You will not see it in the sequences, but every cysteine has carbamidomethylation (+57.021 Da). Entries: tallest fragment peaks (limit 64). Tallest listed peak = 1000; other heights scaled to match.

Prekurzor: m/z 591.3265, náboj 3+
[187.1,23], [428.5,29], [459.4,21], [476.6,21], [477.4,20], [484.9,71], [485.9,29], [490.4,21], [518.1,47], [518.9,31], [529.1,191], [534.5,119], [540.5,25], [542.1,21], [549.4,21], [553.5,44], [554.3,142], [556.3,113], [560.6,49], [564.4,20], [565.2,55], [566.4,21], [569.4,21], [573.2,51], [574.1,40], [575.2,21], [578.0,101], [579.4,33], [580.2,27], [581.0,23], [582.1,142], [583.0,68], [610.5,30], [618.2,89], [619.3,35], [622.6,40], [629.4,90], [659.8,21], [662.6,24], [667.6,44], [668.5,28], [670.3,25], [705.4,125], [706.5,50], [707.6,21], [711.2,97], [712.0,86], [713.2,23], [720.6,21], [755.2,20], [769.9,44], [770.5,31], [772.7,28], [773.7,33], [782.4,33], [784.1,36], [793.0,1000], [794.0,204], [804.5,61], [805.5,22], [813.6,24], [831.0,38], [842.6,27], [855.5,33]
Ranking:
1. GKDLQEAILVSPMGVSK	0.99
Mods: none | Molecular formula: C77H134N20O25S | Calculated mass: 1770.9550 Da | Precursor error: +1.5 ppm | Bond coverage: 3 of 16 | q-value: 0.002 | Neutral mass: 1770.958 Da | Residues whose order the peaks leave open: G1-I8, L9-V10, P12-K17
Explained peaks: 459.4 -> y9++; 534.5 -> b10++; 578.0 -> b11++; 618.2 -> y6; 619.3 -> y6 iso1; 705.4 -> y7; 706.5 -> y7 iso1; 855.5 -> b8

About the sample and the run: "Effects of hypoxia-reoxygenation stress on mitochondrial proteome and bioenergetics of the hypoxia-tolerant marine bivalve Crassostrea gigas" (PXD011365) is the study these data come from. In terms of species, the sample is from Magallana gigas. Sample details: material: gill mitochondria; extract: phosphoprotein-enriched mitochondrial proteins. Digestion enzyme: trypsin. Fragments were measured at unit resolution, so match them within 0.5 m/z.